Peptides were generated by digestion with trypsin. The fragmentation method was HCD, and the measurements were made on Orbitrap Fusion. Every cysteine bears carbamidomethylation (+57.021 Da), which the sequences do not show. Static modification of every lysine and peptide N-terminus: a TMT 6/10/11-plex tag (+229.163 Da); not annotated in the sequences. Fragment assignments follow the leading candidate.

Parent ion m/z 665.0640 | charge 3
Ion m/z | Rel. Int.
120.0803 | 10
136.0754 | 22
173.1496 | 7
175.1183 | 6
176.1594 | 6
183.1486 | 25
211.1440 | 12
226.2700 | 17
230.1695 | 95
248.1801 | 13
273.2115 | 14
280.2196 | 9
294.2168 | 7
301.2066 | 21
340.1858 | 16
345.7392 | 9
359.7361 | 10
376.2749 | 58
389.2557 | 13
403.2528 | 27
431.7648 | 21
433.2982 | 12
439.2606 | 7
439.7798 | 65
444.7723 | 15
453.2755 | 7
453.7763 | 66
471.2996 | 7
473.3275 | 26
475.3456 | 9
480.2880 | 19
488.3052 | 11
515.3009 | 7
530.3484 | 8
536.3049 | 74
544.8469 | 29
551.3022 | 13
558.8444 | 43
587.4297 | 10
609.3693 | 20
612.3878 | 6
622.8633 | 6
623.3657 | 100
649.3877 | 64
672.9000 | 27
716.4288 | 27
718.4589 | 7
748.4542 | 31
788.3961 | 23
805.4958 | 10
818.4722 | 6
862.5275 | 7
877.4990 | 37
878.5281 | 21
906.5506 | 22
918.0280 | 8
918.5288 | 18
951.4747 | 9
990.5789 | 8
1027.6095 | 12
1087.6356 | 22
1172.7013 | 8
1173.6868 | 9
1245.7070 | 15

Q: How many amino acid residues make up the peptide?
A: The peptide has 11 residues.

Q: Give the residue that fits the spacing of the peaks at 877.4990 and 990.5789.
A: Between the peaks lies a gap of 113.0799, matching leucine or isoleucine (L/I), for which the residue mass is 113.0841.

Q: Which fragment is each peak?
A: PI-CO internal (183.1486); PI internal (211.1440); cleaved tag (230.1695); b1++ (294.2168); PIE internal (340.1858); b2++ (359.7361); y1+ (376.2749); b3++ (403.2528); b4-H2O++ (444.7723); b4++ (453.7763); y2+ (536.3049); b6++ (558.8444); b1+ (587.4297); b7++ (623.3657); y3+ (649.3877); b8++ (672.9000); y4+ (748.4542); b3+ (805.4958); y5+ (877.4990); b4+ (906.5506); y6+ (990.5789); y7+ (1087.6356)

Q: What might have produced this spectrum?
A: KMSTPIEVLCK
Confidence: firm, 99%
Competing matches: nothing close

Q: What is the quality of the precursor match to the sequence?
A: The m/z calculates to 665.0646, so the error is -0.9 ppm.

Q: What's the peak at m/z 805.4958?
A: m/z 805.4958 corresponds to b3+, i.e. the first 3 residues (KMS), charge 1+.

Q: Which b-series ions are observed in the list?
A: b1, b2, b3, b4, b6, b7 and b8.

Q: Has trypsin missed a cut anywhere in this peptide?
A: After K1; 1 in total.